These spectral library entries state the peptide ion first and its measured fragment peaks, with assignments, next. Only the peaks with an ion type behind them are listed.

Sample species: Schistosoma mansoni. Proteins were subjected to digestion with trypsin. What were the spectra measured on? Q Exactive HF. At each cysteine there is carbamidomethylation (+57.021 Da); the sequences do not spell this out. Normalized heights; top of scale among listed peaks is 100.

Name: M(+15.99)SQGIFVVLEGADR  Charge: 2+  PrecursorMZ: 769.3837
120.081	19	F immonium
175.118	17	y1
418.203	16	y4
660.330	7	y6
759.397	31	y7
858.465	39	y8
1005.536	100	y9
1118.618	20	y10
1175.645	57	y11
Match probability: 0.99

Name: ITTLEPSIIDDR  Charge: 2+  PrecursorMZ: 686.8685
158.092	1	y1-NH3
175.118	18	y1
185.092	4	int. PS
187.143	15	a2
197.128	9	b2-H2O
215.138	12	b2
243.133	4	int. LE
290.145	16	y2
298.175	20	b3-H2O
316.185	3	b3
326.171	1	int. TLE-H2O
344.180	3	int. TLE
405.171	1	y3
411.260	3	b4-H2O
427.216	3	int. LEPS
445.228	3	int. TTLE
518.255	4	y4
526.284	1	int. PSIID
631.340	2	y5
718.370	6	y6
797.411	5	y7-H2O
798.401	2	y7-NH3
815.423	100	y7
926.456	7	y8-H2O
944.467	21	y8
1057.549	17	y9
1158.598	17	y10
1259.642	5	y11
Match probability: 0.99

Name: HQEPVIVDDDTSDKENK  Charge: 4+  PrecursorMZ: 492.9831
147.112	9	y1
185.165	27	int. VI-CO
187.108	9	int. VD-CO
189.087	6	int. TS
213.158	5	int. VI
215.103	7	int. VD
231.061	24	int. DD
244.130	15	y2-NH3
249.098	10	b2-NH3
261.156	23	y2
266.124	47	b2
355.160	15	int. QEP
377.157	50	b3-H2O
395.167	81	b3
591.286	100	b5
704.373	31	b6
720.354	26	y6
821.397	16	y7
936.428	16	y8
1051.447	11	y9
1166.486	20	y10
Match probability: 0.99

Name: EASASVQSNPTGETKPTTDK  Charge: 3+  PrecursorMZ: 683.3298
147.113	7	y1
159.076	6	int. AS
159.112	17	int. SV-CO
173.092	19	a2
183.076	8	b2-H2O
187.108	5	int. SV
201.087	17	b2
202.081	2	int. SN
216.097	6	int. QS
228.134	6	int. VQ
262.139	3	y2
270.108	18	b3-H2O
288.118	8	b3
295.139	10	int. NPT-H2O
313.151	5	int. NPT
341.145	10	b4-H2O
415.181	5	int. PTTD
428.178	8	b5-H2O
543.278	8	y5-H2O
561.287	61	y5
587.803	5	y11++
614.317	8	int. PTGETK
790.429	11	y7
976.494	33	y9
1156.589	10	y11-H2O
1174.595	100	y11
1288.636	11	y12
1375.664	21	y13
Match probability: 0.99

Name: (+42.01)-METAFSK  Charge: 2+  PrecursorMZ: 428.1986
74.061	6	T immonium
84.045	17	E-H2O immonium
84.081	23	K-NH3 immonium
102.055	35	E immonium
104.053	87	M immonium
120.081	54	F immonium
130.086	8	y1-NH3
146.063	100	a1
147.113	30	y1
174.058	33	b1
216.134	12	y2-H2O
234.144	71	y2
284.124	18	int. ETA-H2O
302.133	6	int. ETA
320.159	5	int. TAF
381.212	39	y3
452.250	34	y4
553.297	28	y5
664.328	22	y6-H2O
682.338	44	y6
Match probability: 0.99